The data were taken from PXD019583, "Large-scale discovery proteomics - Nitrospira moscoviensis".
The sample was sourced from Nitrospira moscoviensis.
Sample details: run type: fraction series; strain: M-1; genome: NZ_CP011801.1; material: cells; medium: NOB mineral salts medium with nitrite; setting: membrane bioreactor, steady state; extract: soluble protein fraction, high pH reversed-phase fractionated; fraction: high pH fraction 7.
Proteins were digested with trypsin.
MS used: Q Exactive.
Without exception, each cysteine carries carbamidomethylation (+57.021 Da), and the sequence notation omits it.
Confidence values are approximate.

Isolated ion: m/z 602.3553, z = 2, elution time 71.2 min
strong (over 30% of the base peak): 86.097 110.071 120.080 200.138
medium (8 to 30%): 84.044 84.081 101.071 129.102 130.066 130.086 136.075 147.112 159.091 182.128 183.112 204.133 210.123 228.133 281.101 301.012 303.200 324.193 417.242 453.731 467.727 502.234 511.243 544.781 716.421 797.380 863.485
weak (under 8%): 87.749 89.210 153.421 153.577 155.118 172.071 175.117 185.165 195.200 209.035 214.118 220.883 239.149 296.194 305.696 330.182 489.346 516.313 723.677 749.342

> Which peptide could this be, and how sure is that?
QVIFSLVNVGK [0.99]

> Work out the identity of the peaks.
84.044 = imm. Q-NH3; 84.081 = imm. K-NH3; 86.097 = imm. L/I; 101.071 = a1; 120.080 = imm. F; 129.102 = y1-H2O; 130.086 = y1-NH3; 147.112 = y1; 200.138 = a2; 204.133 = y2; 210.123 = b2-H2O; 214.118 = int VN; 228.133 = b2; 303.200 = y3; 324.193 = b3-NH3; 417.242 = y4; 516.313 = y5; 716.421 = y7; 863.485 = y8

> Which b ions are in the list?
b2.

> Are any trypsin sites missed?
There are none.

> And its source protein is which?
Energy-dependent translational throttle protein EttA (yjjK, A0A0K2GK24), residues 7 to 17.

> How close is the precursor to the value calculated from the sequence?
Computed m/z 602.3584, giving -5.2 ppm error.